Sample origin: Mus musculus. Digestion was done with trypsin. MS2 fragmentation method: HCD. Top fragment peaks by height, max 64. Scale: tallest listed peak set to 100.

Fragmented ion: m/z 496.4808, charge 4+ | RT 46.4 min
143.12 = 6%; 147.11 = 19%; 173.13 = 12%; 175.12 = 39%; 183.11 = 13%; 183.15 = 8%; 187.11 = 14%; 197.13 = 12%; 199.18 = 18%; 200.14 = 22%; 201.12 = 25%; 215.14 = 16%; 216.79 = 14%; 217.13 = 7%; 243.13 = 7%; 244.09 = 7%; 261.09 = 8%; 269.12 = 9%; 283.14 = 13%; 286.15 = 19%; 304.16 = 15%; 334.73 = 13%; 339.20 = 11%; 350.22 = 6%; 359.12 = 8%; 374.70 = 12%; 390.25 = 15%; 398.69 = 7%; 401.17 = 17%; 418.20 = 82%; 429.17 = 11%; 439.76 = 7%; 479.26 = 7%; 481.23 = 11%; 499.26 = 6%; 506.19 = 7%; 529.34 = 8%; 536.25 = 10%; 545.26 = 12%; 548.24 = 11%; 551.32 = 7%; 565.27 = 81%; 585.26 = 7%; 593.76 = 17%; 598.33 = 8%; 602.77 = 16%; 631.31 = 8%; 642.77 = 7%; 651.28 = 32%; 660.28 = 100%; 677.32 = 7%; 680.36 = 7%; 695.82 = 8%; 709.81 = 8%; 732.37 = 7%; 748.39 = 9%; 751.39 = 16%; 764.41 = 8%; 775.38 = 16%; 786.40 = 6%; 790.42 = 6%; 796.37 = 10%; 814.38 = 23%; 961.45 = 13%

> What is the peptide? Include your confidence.
EVYREHFQDDVFNER
Probability: 99%

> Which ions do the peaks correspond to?
y1 +R = 175.12, y2 +E = 304.16, y3 +N = 418.20, y4 +F = 565.27, y4^2 = 283.14, y9^2 = 585.26, y12^2 +REH = 796.37, b5 = 677.32, b6 +H = 814.38, b7 +F = 961.45, b7^2 = 481.23, b8^2 +Q = 545.26, b9^2 +D = 602.77, b10^2 +D = 660.28, b11^2 +V = 709.81, y2-H2O = 286.15, y3-NH3 = 401.17, y4-NH3 = 548.24, b6-H2O^2 = 398.69, b8-H2O^2 = 536.25, b9-H2O^2 = 593.76, b10-H2O^2 = 651.28, a2 = 201.12, internal QD = 244.09, internal QDD = 359.12, internal FQDD = 506.19